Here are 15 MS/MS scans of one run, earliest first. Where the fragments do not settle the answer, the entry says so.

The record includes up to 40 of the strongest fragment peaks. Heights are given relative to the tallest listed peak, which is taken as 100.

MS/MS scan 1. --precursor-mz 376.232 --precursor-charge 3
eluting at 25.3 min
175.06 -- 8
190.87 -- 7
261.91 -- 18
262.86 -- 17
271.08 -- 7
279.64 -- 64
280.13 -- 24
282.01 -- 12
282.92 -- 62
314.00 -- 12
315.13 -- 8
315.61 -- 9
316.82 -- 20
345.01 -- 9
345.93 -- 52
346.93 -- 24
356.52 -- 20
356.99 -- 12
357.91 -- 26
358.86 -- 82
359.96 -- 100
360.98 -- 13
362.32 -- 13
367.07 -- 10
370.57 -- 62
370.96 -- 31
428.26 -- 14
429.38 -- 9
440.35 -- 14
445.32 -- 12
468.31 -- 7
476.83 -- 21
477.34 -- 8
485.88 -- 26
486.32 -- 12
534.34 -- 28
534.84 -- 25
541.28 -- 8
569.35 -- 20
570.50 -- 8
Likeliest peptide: RLGIEINRR
Certainty: secure
Backbone bonds with an ion: 5 of 8
Order not shown by the fragments: L2-I4, N7-R8
Fragment assignments: 279.64 [y4^2+], 370.57 [prec-18^3+], 485.88 [y8^2+], 476.83 [b8^2+ or y8-18^2+], 569.35 [b5], 428.26 [y3-17], 440.35 [b4], 445.32 [y3], 570.50 [b5 isotope], 175.06 [y1]

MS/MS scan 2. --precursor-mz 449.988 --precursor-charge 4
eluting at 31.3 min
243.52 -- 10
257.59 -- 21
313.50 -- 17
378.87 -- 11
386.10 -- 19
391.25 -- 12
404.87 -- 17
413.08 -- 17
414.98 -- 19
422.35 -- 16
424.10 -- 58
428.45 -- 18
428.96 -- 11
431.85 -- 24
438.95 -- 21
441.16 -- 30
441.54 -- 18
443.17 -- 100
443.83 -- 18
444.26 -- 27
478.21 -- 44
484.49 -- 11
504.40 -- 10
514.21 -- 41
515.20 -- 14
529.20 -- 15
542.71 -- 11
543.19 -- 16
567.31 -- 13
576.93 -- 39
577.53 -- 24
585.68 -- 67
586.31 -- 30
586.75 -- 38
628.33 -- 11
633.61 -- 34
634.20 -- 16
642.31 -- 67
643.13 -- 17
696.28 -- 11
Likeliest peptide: ILSSEPRRSFSNEFK
Certainty: favoured
Fragment assignments: 585.68 [y9^2+], 514.21 [b9^2+]

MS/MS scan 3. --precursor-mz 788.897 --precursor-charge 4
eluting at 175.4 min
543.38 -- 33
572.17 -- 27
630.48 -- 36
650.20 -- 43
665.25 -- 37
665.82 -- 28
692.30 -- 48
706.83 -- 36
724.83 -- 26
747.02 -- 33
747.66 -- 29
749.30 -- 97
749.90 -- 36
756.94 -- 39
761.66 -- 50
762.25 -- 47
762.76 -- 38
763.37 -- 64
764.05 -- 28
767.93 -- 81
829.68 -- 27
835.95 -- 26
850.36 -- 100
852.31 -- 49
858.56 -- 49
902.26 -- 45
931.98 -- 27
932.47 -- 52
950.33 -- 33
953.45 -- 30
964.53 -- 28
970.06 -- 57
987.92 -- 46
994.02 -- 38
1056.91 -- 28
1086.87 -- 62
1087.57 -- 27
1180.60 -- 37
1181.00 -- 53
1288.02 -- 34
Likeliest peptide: FTDAQGNQHEGIITSGTFSPTLGYSIALAR
Certainty: probable
Backbone bonds with an ion: 5 of 29
Order not shown by the fragments: F1-T14, S15-L22, I26-R30
Fragment assignments: 850.36 [y8], 1181.00 [b23^2+], 756.94 [b14^2+], 630.48 [y6], 543.38 [y5]

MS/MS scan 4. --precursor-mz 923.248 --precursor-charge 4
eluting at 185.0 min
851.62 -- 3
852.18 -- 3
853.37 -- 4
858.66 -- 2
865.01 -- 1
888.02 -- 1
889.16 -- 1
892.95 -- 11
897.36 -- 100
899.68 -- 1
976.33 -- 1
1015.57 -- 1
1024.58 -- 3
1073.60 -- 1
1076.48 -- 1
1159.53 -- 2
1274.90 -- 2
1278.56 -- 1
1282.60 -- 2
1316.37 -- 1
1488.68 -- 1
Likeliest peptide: ERYIGVSGVLLKSDLYLTLGISGQIQHM(+15.99)VGGNGAK
Certainty: uncertain
Fragment assignments: 897.36 [b16^2+], 892.95 [y18^2+ or b25^3+], 1282.60 [b24^2+]

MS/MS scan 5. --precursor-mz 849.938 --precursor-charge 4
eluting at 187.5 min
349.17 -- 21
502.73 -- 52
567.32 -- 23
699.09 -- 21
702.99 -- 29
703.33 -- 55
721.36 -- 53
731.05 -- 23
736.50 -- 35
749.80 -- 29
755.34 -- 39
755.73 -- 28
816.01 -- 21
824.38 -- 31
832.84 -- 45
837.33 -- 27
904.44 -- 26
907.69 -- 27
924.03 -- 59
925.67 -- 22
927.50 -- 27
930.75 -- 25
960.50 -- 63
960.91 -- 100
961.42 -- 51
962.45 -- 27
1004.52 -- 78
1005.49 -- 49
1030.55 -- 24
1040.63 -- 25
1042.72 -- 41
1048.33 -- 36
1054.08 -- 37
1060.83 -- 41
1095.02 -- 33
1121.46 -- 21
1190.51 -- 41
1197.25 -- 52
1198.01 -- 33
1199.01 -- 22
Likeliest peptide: IDIKPSREYASTIM(+15.99)NAIWTGEPSVIYGNVR
Certainty: probable
Backbone bonds with an ion: 10 of 29
Order not shown by the fragments: I1-P5, S6-A16, S23-V24, Y26-R30
Fragment assignments: 960.91 [b17^2+], 1004.52 [y9], 703.33 [y6-18], 721.36 [y6], 502.73 [y9^2+], 1197.25 [b21^2+], 1005.49 [y9 isotope], 1190.51 [y11], 736.50 [b19^3+], 702.99 [b18^3+], 755.73 [b20^3+], 907.69 [y8], 904.44 [b16^2+], 930.75 [b25^3+], 567.32 [b5]

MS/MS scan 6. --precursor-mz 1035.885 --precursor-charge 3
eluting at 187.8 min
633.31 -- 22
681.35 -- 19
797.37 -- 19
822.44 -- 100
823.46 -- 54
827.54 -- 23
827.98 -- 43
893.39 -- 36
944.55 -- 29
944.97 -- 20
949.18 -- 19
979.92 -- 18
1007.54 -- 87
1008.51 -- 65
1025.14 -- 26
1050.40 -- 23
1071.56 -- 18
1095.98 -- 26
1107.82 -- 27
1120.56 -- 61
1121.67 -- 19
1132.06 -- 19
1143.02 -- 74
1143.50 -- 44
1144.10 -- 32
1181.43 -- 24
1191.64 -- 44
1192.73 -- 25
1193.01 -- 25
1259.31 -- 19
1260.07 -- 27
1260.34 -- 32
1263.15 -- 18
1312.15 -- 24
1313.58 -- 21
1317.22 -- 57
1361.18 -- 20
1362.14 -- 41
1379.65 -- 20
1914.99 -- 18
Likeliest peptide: YPNVDGVVGLNHLYGC(+57.02)GVAINAPAAVVPIR
Certainty: probable
Backbone bonds with an ion: 11 of 29
Order not shown by the fragments: Y1-D5, G6-V7, G9-H12, L13-V18, P23-V26, P28-R30
Fragment assignments: 822.44 [y8], 1007.54 [y10], 1143.02 [b22^2+], 1008.51 [y10 isotope], 1120.56 [y11], 823.46 [y8 isotope], 1191.64 [y12], 893.39 [y9], 1192.73 [y12 isotope], 1312.15 [b26^2+], 1181.43 [y23^2+], 1050.40 [b20^2+], 633.31 [b12^2+], 1361.18 [b27^2+], 949.18 [y28^3+ or b18-18^2+], 1132.06 [y22^2+], 1259.31 [y25^2+], 1121.67 [y11 isotope], 1914.99 [b18]

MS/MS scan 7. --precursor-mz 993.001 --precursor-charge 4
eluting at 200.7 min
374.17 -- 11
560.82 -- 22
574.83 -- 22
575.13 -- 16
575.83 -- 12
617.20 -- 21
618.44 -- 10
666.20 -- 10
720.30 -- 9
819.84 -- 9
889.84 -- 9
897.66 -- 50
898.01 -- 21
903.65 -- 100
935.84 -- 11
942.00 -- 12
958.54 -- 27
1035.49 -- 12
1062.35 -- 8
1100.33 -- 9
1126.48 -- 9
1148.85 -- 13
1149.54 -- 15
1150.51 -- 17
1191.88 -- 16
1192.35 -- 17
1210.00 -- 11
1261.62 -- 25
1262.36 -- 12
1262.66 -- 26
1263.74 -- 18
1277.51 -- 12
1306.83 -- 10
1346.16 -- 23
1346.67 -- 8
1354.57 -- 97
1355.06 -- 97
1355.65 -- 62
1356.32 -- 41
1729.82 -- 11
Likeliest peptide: IPAWDHPALFIPGGNSPYVSEQYRDDLLAQFPQAR
Certainty: probable
Backbone bonds with an ion: 8 of 34
Order not shown by the fragments: I1-H6, P7-F10, P12-G13, G14-N15, Y18-P32, Q33-R35
Fragment assignments: 903.65 [y24^3+], 1354.57 [y24^2+], 897.66 [y24-18^3+], 958.54 [b18-18^2+], 1261.62 [b11], 574.83 [b10^2+], 1192.35 [y20^2+], 1148.85 [y19^2+], 1277.51 [y22^2+], 374.17 [y3], 720.30 [b6], 1100.33 [y18^2+]

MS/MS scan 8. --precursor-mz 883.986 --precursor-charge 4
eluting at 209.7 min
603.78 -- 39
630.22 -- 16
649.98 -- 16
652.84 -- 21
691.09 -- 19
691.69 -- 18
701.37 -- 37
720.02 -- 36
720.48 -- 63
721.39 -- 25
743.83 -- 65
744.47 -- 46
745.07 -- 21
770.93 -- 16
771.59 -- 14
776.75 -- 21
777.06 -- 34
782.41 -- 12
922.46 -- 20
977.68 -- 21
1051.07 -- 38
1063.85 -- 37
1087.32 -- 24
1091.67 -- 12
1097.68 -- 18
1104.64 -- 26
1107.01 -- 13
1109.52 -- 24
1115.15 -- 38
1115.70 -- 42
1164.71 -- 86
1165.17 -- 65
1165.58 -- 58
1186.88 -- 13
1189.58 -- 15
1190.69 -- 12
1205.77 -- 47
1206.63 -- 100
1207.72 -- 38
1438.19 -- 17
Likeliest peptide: AKVNNVDPAKLQESSPLPVLGAVPWSFDLIATR
Certainty: uncertain
Fragment assignments: 1164.71 [b23^2+], 743.83 [b22^3+], 720.48 [b21^3+], 1205.77 [y10], 1115.15 [b22^2+], 1051.07 [b20^2+], 701.37 [b20^3+], 1063.85 [y20^2+], 777.06 [b23^3+], 652.84 [y11^2+], 922.46 [y8], 1091.67 [y9-17]

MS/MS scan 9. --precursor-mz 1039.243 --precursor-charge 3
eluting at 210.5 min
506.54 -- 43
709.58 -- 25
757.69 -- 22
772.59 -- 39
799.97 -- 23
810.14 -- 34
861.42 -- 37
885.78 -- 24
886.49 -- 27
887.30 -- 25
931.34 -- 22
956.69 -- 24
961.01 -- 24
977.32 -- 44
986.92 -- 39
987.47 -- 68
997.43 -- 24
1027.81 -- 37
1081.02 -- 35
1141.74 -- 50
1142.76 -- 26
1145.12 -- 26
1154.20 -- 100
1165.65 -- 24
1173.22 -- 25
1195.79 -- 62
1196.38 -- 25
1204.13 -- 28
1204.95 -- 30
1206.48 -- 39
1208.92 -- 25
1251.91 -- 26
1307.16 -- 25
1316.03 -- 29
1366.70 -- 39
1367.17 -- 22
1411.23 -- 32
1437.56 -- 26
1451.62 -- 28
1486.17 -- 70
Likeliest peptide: APQAEVLTPGYKYNLTDINAAIALTQLVK
Certainty: probable
Backbone bonds with an ion: 6 of 28
Order not shown by the fragments: A1-L7, T8-I18, A23-K29
Fragment assignments: 1141.74 [y11], 772.59 [y7], 1027.81 [y10], 1081.02 [b20^2+], 1204.13 [y22^2+], 1142.76 [y11 isotope], 1251.91 [y23-18^2+], 709.58 [b7], 885.78 [y8], 956.69 [y9], 931.34 [y17^2+ or b17^2+]

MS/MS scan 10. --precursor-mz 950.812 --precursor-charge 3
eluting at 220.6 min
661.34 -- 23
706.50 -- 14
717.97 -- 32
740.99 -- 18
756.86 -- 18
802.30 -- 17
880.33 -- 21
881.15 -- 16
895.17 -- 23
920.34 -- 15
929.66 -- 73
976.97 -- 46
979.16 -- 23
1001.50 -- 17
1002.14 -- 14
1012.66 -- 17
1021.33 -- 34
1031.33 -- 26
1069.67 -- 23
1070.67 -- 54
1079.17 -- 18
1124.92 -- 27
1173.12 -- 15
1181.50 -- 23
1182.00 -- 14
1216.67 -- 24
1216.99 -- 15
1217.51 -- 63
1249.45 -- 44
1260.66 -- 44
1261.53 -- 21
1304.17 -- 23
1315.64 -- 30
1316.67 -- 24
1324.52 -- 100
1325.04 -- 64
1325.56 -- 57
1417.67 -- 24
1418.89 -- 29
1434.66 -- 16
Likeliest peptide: YYNPAIHTAAFALPQYLQDALASQPS
Certainty: probable
Backbone bonds with an ion: 8 of 25
Order not shown by the fragments: Y1-A9, A10-F11, A12-L13, P14-A20, P25-S26
Fragment assignments: 1324.52 [b24^2+], 1217.51 [b22^2+], 1249.45 [b11], 1260.66 [b23^2+], 1315.64 [b24-18^2+], 1124.92 [b20^2+], 1031.33 [b9], 1417.67 [y13], 1181.50 [b21^2+], 756.86 [b14-18^2+ or y14-18^2+]

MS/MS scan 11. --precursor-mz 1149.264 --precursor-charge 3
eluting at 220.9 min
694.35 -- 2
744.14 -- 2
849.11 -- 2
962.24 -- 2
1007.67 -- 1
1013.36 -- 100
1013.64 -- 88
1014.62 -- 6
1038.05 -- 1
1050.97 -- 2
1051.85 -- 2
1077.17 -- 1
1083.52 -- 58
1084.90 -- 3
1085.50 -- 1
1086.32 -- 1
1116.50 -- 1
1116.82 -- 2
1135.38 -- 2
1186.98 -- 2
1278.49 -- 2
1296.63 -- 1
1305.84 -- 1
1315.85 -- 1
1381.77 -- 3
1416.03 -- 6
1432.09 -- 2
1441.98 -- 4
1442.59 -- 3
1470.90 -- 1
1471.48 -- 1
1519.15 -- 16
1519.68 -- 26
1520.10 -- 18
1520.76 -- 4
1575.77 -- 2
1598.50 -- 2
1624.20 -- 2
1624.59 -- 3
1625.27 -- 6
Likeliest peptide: VVPLPGPC(+57.02)AAITALSAAGLPSDRFC(+57.02)YEGFLPAK
Certainty: probable
Backbone bonds with an ion: 6 of 32
Order not shown by the fragments: P3-L4, P5-G6, P7-A9, A10-A16, A17-F24, C25-K33
Fragment assignments: 1013.36 [y29^3+], 1083.52 [y31^3+], 1519.68 [y29^2+], 1519.15 [b16], 1442.59 [y27^2+], 1084.90 [y9], 1624.59 [y31^2+], 962.24 [y27^3+], 1278.49 [y24^2+]

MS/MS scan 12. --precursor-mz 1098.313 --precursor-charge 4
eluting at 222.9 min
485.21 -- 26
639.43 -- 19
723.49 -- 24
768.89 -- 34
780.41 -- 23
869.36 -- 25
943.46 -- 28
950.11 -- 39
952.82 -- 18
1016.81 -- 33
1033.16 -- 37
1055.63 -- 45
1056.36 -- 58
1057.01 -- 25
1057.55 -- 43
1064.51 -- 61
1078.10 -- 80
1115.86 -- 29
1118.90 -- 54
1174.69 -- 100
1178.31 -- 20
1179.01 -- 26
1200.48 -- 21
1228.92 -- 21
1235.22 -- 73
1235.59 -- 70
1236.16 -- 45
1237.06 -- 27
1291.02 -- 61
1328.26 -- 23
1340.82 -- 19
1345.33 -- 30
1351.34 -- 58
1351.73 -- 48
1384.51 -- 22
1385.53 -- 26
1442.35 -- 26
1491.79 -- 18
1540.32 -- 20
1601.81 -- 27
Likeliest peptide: IVQSGQSWQQGPIVLNWLDIQDSFDASGFNLIIHEVAHK
Certainty: uncertain
Fragment assignments: 1235.22 [y22^2+], 1064.51 [y19^2+], 943.46 [y17^2+], 1179.01 [y21^2+], 485.21 [b5], 1385.53 [y24^2+], 869.36 [b8-17], 1328.26 [y23^2+]

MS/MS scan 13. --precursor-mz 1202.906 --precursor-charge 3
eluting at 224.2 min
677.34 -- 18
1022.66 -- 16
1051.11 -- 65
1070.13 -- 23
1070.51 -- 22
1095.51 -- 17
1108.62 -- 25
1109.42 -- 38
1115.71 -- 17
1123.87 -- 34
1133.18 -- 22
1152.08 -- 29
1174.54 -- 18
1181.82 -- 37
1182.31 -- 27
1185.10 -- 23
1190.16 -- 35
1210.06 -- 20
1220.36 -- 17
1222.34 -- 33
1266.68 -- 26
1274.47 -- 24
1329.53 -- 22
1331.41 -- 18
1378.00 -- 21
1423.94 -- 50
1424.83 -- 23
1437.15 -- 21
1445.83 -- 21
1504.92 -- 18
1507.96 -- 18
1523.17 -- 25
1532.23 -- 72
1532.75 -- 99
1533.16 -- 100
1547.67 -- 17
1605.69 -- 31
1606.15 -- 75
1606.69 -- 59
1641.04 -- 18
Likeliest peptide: LVALFGC(+57.02)GDQEDYAEYFC(+57.02)DALGTIRDIIEPR
Certainty: uncertain
Fragment assignments: 1606.15 [y27^2+], 1532.23 [y26^2+], 1423.94 [y24^2+], 1108.62 [y28^3+], 1523.17 [y26-18^2+], 1070.13 [b18^2+ or y18^2+], 677.34 [y12^2+], 1547.67 [b27^2+]

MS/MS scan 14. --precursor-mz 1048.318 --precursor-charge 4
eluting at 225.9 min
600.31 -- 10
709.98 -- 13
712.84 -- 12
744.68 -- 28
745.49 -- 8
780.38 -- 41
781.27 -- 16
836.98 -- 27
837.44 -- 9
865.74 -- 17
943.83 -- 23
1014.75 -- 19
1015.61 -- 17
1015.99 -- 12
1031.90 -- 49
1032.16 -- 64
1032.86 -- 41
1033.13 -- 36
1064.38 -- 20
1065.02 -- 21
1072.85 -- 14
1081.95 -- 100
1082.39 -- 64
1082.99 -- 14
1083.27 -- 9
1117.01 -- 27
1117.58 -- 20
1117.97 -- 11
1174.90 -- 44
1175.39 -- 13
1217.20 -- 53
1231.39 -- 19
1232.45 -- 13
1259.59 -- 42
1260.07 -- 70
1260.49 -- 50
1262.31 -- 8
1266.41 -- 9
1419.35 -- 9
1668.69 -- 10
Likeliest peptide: QVYLNVGNFLLGVAALGLDAVPIEGFDAAILDAEFGLKEK
Certainty: uncertain
Fragment assignments: 1081.95 [y20^2+], 1260.07 [y24^2+], 1032.16 [y19^2+], 1174.90 [y22^2+], 1117.01 [y21^2+], 836.98 [b16^2+], 1065.02 [b21^2+], 1231.39 [y23^2+], 865.74 [b17^2+], 600.31 [b5-18]

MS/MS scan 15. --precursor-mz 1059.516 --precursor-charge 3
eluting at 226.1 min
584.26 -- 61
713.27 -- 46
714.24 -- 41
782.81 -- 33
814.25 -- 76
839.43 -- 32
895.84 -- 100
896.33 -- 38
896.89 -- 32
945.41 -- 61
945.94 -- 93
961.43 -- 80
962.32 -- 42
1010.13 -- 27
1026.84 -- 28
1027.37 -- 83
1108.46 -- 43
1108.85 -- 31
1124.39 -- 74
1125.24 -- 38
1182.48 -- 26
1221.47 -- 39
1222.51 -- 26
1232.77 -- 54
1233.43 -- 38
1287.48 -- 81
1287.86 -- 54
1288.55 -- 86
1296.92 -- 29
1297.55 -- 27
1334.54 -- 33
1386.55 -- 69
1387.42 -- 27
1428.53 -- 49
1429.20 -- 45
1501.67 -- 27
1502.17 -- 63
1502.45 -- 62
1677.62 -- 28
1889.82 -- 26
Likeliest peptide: ALYSGMLNASGGVIDDLIVYYFTEDFFR
Certainty: probable
Backbone bonds with an ion: 13 of 27
Order not shown by the fragments: A1-V13, D25-F26
Fragment assignments: 895.84 [b18^2+], 945.94 [b19^2+], 1287.48 [y9], 961.43 [y7], 814.25 [y6], 1124.39 [y8], 1386.55 [y10], 1502.17 [b27^2+], 584.26 [y4], 1232.77 [b23^2+], 1428.53 [b26^2+], 713.27 [y5], 1108.46 [b21^2+], 962.32 [y7 isotope], 1221.47 [b13], 1125.24 [y8 isotope], 1334.54 [b14], 782.81 [b16^2+], 839.43 [b17^2+], 1296.92 [b24^2+], 1026.84 [b20^2+], 1677.62 [b17], 1387.42 [y10 isotope], 1222.51 [b13 isotope], 1182.48 [b22^2+], 1889.82 [b19]

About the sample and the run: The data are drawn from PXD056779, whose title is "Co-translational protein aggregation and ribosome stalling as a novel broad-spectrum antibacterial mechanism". Species: Escherichia coli. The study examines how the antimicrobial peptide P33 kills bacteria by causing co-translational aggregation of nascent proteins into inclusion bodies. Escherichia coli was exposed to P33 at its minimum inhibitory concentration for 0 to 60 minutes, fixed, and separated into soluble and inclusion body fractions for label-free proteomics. Sample conditions: material: cells. The protein sample was treated with trypsin for digestion. Spectra from LTQ Orbitrap Elite. MS2 resolution: low (0.5 m/z tolerance).